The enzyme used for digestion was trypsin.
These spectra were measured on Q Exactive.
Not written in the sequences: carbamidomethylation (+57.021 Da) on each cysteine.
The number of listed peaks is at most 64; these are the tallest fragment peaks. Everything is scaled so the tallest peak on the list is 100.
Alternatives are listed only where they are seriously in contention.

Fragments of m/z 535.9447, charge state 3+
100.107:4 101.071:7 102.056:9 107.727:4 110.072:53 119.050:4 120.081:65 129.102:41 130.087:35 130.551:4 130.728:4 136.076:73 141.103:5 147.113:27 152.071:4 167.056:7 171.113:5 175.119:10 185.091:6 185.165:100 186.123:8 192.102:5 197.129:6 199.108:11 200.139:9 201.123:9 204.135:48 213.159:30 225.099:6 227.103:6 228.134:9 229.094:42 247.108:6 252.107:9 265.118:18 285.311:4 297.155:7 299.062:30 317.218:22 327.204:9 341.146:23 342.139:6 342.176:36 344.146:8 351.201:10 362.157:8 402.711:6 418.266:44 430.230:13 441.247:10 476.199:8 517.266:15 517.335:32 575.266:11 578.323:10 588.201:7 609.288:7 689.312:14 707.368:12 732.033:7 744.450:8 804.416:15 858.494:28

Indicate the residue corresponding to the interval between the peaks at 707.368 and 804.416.
A gap of 97.048 fits proline (P), residue mass 97.053.

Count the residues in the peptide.
Its length is 15 residues.

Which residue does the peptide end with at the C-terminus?
K = lysine.

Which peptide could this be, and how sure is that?
SHHNVGGLPENIGFK (very strong)

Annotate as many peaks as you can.
147.113 = y1, 351.201 = y3, 578.323 = y5, 707.368 = y6, 804.416 = y7, 402.711 = y7^2+, 225.099 = b2, 362.157 = b3, 476.199 = b4, 575.266 = b5, 689.312 = b7, 129.102 = y1-H2O, 130.087 = y1-NH3, 344.146 = b3-H2O, 228.134 = int(GGL), 327.204 = int(VGGL), 341.146 = int(PEN), 102.056 = imm(E), 110.072 = imm(H), 120.081 = imm(F)

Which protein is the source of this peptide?
GMP synthase [glutamine-hydrolyzing] (guaA, S5ZS62, Treponema pedis), residues 342 to 356.